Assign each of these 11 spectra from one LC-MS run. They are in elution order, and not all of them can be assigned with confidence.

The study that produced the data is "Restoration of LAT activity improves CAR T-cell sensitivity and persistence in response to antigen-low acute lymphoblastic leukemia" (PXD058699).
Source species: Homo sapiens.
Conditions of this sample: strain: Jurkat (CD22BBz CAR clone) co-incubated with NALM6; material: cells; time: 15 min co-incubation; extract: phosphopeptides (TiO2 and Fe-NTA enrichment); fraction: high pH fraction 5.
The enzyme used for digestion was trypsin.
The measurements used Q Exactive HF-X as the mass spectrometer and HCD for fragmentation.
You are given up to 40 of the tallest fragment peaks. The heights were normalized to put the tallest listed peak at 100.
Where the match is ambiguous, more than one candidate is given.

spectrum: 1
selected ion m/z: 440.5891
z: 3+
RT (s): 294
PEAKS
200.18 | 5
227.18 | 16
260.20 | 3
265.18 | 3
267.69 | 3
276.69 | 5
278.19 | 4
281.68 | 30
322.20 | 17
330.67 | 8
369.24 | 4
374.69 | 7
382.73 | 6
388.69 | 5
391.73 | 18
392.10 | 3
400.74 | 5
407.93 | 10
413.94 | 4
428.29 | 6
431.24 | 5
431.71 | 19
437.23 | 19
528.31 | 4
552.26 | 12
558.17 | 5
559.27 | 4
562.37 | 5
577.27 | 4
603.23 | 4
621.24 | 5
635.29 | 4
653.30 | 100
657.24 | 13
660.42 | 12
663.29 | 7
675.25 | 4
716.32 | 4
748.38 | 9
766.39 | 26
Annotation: nothing assigned
Candidate sequences: no reliable match

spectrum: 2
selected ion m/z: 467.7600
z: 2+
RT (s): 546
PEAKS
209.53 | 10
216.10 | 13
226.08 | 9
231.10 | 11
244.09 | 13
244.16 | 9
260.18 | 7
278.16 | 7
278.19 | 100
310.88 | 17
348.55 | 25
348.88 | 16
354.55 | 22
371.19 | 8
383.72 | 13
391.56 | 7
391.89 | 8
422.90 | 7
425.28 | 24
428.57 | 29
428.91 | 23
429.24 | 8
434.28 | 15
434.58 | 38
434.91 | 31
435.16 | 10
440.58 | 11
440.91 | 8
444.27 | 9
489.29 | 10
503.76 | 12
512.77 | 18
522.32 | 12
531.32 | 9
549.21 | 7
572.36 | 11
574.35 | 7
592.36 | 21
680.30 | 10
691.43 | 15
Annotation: {"y6+": 592.36, "y7+": 691.43, "b2+": 244.09, "y6-H2O+": 574.35, "b2-H2O+": 226.08, "a2+": 216.10}
Candidate sequences:
1. NEVAAEVAK[Label:2H(4)]: 50%

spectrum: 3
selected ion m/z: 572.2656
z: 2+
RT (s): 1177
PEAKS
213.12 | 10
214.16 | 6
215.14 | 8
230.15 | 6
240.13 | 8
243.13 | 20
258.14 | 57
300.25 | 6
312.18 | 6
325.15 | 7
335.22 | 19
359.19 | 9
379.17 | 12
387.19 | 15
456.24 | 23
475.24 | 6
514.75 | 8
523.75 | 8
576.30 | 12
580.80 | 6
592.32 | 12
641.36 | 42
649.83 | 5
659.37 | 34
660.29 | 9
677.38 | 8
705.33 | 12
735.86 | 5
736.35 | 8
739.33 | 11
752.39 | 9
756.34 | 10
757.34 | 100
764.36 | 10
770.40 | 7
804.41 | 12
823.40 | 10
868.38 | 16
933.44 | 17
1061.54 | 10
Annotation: {"y3+": 335.22, "y6+": 660.29, "y7+": 757.34, "y7++": 379.17, "b3+": 258.14, "b4+": 387.19, "y7-H3PO4+": 659.37, "y7-H2O+": 739.33, "y8-H2O+": 868.38, "b3-H2O+": 240.13, "a3+": 230.15, "a4+": 359.19, "int(LE-CO)": 215.14, "int(LE)": 243.13}
Candidate sequences:
1. SGLEPASS[Phospho]PSK[Label:2H(4)]: 65%
2. SGLEPAS[Phospho]SPSK[Label:2H(4)]: 15%

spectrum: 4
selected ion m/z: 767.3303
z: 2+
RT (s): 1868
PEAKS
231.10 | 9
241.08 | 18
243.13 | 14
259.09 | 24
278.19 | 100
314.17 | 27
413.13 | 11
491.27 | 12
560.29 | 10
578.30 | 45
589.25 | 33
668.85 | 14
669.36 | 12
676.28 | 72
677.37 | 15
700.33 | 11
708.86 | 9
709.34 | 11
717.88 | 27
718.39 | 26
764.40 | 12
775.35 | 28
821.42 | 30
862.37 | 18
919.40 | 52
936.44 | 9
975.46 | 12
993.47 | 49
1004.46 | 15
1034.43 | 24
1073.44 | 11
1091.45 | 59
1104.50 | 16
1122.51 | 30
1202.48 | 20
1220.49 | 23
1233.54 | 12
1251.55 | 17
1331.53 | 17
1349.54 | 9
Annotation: {"y2+": 278.19, "y5+": 589.25, "y6+": 676.28, "y7+": 775.35, "y8+": 862.37, "y9+": 919.40, "y10+": 1034.43, "y11+": 1091.45, "y12+": 1220.49, "y13+": 1349.54, "b3+": 314.17, "y5-H3PO4+": 491.27, "y6-H3PO4+": 578.30, "y7-H3PO4+": 677.37, "y8-H3PO4+": 764.40, "y9-H3PO4+": 821.42, "y10-H3PO4+": 936.44, "y11-H3PO4+": 993.47, "y11-H2O+": 1073.44, "y12-H3PO4+": 1122.51, "y12-H2O+": 1202.48, "y13-H3PO4+": 1251.55, "y13-H2O+": 1331.53, "int(EE-CO)": 231.10, "int(EE-H2O)": 241.08, "int(LE)": 243.13, "int(EE)": 259.09}
Candidate sequences:
1. ALEEGDGSVSGSS[Phospho]PR[Label:13C(6)]: 95%

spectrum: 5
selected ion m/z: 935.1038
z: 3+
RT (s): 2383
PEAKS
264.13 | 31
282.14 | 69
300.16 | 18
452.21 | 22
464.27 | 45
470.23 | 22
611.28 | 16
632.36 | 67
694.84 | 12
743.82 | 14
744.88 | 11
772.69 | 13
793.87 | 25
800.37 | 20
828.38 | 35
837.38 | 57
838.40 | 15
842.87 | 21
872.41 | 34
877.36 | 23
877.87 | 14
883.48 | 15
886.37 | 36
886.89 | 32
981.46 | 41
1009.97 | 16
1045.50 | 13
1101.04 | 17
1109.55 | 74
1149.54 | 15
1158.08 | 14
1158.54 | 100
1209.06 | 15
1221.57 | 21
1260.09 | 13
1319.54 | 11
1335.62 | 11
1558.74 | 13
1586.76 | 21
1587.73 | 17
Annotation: {"y4+": 464.27, "y6+": 632.36, "y9+": 981.46, "y14+": 1558.74, "y19++": 1009.97, "y20++": 1045.50, "y23++": 1209.06, "b9+": 872.41, "b12+": 1158.54, "y9-H3PO4+": 883.48, "y22-H3PO4++": 1109.55, "y22-H2O++": 1149.54, "b5-H2O+": 470.23, "int(PTT-H2O)": 282.14, "int(PTT)": 300.16}
Candidate sequences:
1. TSPTTPEASATNSPC[Carbamidomethyl]TSK[Label:2H(4)]PAT[Phospho]PAPSEK[Label:2H(4)]: 90%

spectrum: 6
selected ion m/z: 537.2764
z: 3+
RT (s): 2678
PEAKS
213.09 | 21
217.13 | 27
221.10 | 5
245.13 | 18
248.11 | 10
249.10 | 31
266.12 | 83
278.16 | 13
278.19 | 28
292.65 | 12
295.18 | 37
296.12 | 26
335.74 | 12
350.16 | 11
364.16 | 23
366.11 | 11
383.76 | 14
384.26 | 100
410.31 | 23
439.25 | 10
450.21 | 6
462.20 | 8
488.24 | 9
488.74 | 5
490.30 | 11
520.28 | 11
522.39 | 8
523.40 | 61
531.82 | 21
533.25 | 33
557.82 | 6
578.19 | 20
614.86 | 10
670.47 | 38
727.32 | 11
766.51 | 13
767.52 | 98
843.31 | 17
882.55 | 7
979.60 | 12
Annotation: {"y2+": 278.19, "y3+": 410.31, "y4+": 523.40, "y5+": 670.47, "y5++": 335.74, "y6+": 767.52, "y6++": 384.26, "y7+": 882.55, "y8+": 979.60, "y8++": 490.30, "b2+": 266.12, "b4+": 450.21, "b7+": 843.31, "y9-H3PO4++": 531.82, "b2-H2O+": 248.11, "b2-NH3+": 249.10, "b5-H3PO4+": 533.25, "int(PD)": 213.09, "int(PF-CO)": 217.13, "int(PF)": 245.13, "int(PST[Phospho])": 366.11, "int(PST[Phospho]PD)": 578.19}
Candidate sequences:
1. HQPST[Phospho]PDPFLK[Label:2H(4)]PR[Label:13C(6)]: 98%

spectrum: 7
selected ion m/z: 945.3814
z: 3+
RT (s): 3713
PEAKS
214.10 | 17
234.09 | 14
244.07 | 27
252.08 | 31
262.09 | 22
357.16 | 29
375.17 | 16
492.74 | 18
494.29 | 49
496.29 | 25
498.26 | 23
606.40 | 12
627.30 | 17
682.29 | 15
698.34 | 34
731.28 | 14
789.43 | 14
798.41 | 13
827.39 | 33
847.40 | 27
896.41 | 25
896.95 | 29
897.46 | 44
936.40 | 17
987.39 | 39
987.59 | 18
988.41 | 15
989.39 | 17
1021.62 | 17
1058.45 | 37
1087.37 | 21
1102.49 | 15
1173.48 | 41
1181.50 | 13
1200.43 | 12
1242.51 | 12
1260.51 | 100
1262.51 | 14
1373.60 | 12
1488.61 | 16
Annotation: {"y4+": 498.26, "y5+": 627.30, "y6+": 698.34, "y7+": 827.39, "y9+": 1058.45, "y10+": 1173.48, "y11+": 1260.51, "y12+": 1373.60, "y13+": 1488.61, "b2+": 262.09, "b3+": 375.17, "b12++": 731.28, "y11-H2O+": 1242.51, "y21-H3PO4++": 1181.50, "b2-H2O+": 244.07, "b3-H2O+": 357.16, "b8-H3PO4+": 936.40, "b10-H2O+": 1200.43, "b12-H3PO4++": 682.29, "a2+": 234.09}
Candidate sequences:
1. C[Carbamidomethyl]TLPEHES[Phospho]PSQDISDAC[Carbamidomethyl]EAESTER[Label:13C(6)]: 95%

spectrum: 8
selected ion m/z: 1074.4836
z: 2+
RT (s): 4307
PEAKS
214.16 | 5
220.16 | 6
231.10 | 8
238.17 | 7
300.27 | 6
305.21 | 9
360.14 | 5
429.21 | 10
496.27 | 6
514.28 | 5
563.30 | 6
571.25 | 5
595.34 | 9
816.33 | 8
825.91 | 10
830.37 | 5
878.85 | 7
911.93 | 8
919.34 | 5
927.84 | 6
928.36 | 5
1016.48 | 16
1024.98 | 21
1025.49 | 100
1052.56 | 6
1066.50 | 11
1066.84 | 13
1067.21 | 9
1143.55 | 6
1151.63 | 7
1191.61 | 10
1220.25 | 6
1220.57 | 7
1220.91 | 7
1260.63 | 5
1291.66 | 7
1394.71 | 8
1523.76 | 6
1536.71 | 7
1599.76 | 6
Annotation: {"y2+": 238.17, "y4+": 514.28, "b8+": 816.33, "y2-H2O+": 220.16, "y4-H2O+": 496.27, "y11-H3PO4+": 1291.66, "y14-H3PO4++": 825.91, "y16-H3PO4++": 911.93, "b14-H3PO4+": 1536.71, "precursor-H3PO4++": 1025.49, "int(TE)": 231.10, "int(TEE)": 360.14}
Candidate sequences:
1. LNGDTEEGFNR[Label:13C(6)]LS[Phospho]DEFSK[Label:2H(4)]: 90%

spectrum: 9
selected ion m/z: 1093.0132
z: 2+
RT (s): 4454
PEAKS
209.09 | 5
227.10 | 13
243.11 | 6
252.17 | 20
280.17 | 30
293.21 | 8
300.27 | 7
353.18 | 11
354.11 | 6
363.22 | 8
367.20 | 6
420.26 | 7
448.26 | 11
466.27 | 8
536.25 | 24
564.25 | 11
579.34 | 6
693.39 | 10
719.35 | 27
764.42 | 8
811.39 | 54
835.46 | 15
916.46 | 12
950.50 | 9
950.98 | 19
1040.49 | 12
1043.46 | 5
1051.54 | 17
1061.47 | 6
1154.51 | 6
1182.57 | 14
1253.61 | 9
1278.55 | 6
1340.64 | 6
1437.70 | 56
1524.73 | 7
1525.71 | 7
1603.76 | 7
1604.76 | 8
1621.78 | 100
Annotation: {"y3+": 293.21, "y6+": 579.34, "y7+": 693.39, "y8+": 764.42, "y9+": 835.46, "y10+": 950.50, "y11+": 1051.54, "y12+": 1182.57, "y13+": 1253.61, "y14+": 1340.64, "y15+": 1437.70, "y15++": 719.35, "y16+": 1524.73, "y17+": 1621.78, "y17++": 811.39, "y19++": 916.46, "b3+": 354.11, "b5+": 564.25, "y17-H2O+": 1603.76, "y17-NH3+": 1604.76, "y20-H3PO4++": 950.98, "b4-H3PO4+": 353.18, "b5-H3PO4+": 466.27, "a5+": 536.25}
Candidate sequences:
1. VSS[Phospho]PLPSPSAMTDAANSQAAAK[Label:2H(4)]: 95%

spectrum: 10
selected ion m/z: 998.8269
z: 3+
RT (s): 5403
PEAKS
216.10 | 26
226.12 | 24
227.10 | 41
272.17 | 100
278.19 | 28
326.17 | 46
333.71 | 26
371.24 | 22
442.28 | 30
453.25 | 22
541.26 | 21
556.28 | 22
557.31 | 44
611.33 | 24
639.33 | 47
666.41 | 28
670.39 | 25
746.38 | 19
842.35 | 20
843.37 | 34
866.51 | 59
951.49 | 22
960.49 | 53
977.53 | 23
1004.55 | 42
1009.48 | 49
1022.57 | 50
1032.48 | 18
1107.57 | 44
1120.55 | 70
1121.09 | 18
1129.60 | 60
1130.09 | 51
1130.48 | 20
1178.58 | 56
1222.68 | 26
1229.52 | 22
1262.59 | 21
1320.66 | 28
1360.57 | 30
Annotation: {"y2+": 278.19, "y5+": 666.41, "y5++": 333.71, "y18++": 1009.48, "y21++": 1178.58, "b6+": 639.33, "b9+": 977.53, "y21-H3PO4++": 1129.60, "b9-NH3+": 960.49, "a6+": 611.33, "int(PQGAV)": 453.25}
Candidate sequences:
1. WPQGAVPQLPPSAPATSEMTTT[Phospho]PER[Label:13C(6)]PR[Label:13C(6)]: 25%
2. WPQGAVPQLPPSAPATS[Phospho]EMTTTPER[Label:13C(6)]PR[Label:13C(6)]: 10%
3. WPQGAVPQLPPS[Phospho]APATSEMTTTPER[Label:13C(6)]PR[Label:13C(6)]: 5%
4. WPQGAVPQLPPSAPATSEMTT[Phospho]TPER[Label:13C(6)]PR[Label:13C(6)]: 5%

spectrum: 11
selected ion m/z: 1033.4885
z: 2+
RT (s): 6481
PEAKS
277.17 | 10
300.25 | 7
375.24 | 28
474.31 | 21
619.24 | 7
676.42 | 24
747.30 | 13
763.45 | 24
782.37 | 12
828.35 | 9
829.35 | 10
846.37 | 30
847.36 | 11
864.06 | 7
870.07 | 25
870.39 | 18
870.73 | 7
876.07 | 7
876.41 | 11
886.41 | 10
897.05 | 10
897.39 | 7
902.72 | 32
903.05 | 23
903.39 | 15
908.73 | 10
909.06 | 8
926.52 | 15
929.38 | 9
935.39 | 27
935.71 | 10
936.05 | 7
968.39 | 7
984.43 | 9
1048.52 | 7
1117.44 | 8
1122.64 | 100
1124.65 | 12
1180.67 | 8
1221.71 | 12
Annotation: {"y6+": 676.42, "y7+": 763.45, "y8+": 926.52, "y10+": 1122.64, "y11+": 1221.71, "b6-H3PO4+": 619.24, "b7-H3PO4+": 747.30, "b8-H3PO4+": 846.37}
Candidate sequences:
1. S[Phospho]LSM[Oxidation]DSQVPVYSPSIDLK[Label:2H(4)]: 40%
2. SLSM[Oxidation]DS[Phospho]QVPVYSPSIDLK[Label:2H(4)]: 30%
3. SLS[Phospho]M[Oxidation]DSQVPVYSPSIDLK[Label:2H(4)]: 15%